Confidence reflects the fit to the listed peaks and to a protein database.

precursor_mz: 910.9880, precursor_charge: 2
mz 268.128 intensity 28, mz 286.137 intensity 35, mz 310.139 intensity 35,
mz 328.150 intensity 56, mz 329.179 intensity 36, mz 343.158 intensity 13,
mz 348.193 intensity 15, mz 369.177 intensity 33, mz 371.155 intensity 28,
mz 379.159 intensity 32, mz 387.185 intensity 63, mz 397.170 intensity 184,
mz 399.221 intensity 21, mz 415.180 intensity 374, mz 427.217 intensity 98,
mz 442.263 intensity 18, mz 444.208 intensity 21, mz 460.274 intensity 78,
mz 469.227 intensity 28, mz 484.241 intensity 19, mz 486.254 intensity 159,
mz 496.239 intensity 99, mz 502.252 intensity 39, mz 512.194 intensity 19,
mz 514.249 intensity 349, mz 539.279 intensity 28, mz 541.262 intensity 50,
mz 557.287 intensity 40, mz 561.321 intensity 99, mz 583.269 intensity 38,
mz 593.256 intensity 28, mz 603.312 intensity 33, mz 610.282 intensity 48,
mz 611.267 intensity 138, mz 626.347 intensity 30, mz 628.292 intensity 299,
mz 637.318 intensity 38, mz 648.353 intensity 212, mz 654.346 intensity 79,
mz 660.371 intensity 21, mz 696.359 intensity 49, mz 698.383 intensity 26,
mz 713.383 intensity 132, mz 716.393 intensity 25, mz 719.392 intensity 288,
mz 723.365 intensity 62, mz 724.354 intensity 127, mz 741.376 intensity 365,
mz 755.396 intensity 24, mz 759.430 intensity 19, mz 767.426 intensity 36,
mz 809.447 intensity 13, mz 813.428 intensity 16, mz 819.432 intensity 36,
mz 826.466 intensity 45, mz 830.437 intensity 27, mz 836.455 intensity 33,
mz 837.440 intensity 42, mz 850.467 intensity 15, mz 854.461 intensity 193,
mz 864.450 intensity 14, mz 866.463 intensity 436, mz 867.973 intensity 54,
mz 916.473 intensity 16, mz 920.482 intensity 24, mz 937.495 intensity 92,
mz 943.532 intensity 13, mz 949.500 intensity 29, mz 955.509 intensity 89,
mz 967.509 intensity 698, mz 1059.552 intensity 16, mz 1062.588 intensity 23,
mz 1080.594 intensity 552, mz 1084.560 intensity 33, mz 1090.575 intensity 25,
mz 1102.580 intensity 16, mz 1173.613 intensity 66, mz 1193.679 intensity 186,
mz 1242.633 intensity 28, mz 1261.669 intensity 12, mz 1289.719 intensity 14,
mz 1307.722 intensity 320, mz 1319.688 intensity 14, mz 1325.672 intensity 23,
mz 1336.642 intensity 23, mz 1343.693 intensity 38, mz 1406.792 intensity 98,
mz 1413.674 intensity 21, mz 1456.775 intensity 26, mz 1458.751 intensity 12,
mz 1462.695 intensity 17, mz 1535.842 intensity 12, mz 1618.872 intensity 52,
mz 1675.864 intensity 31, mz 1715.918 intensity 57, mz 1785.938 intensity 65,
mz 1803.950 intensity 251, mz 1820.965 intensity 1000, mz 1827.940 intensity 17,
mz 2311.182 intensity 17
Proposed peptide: SPTEVNLLTFASTLEAK
ID confidence: almost certain, 99%
Could also be: none
Modifications: none | Elemental formula: C81H133N19O28 | Theoretical neutral mass: 1819.9567 Da | Bond coverage: 11 of 16 | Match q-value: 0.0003 | Protein match: Prominin-1 (Prom1, O54990) | Location: 643-659 | Taxon: Mus musculus | Order taken from the database: S1-T3, L14-K17
Peak annotations:
268.128: b(3)-H2O+
286.137: b(3)+
310.139: internal PTE-H2O
328.150: internal PTE
329.179: y(3)-H2O+
343.158: internal EVN
387.185: a(4)+
397.170: b(4)-H2O+
415.180: b(4)+
427.217: internal PTEV
442.263: y(4)-H2O+
444.208: internal TEVN
460.274: y(4)+
486.254: a(5)+
496.239: b(5)-H2O+
514.249: b(5)+
541.262: internal PTEVN
561.321: y(5)+
610.282: b(6)-H2O+
611.267: b(6)-NH3+
628.292: b(6)+
648.353: y(6)+
654.346: internal PTEVNL
713.383: a(7)+
719.392: y(7)+
723.365: b(7)-H2O+
724.354: b(7)-NH3+
741.376: b(7)+
826.466: a(8)+
836.455: b(8)-H2O+
837.440: b(8)-NH3+
854.461: b(8)+
866.463: y(8)+
937.495: b(9)-H2O+
949.500: y(9)-H2O+
955.509: b(9)+
967.509: y(9)+
1062.588: y(10)-H2O+
1080.594: y(10)+
1084.560: b(10)-H2O+
1102.580: b(10)+
1173.613: b(11)+
1193.679: y(11)+
1242.633: b(12)-H2O+
1289.719: y(12)-H2O+
1307.722: y(12)+
1343.693: b(13)-H2O+
1406.792: y(13)+
1456.775: b(14)-H2O+
1535.842: y(14)+
1618.872: y(15)-H2O+
1715.918: y(16)-H2O+
1820.965: precursor+

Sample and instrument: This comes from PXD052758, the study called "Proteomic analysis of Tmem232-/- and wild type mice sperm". In terms of species, the sample is from Mus musculus. Recorded for this sample: material: sperm from caudal epididymis; time: 8 weeks old; multiplexed genotypes: Tmem232 knockout and wild type. The protease here was trypsin. Acquisition instrument: timsTOF Pro. These are deconvoluted peaks, so an ion of higher charge, the precursor included, can appear at its 1+ m/z.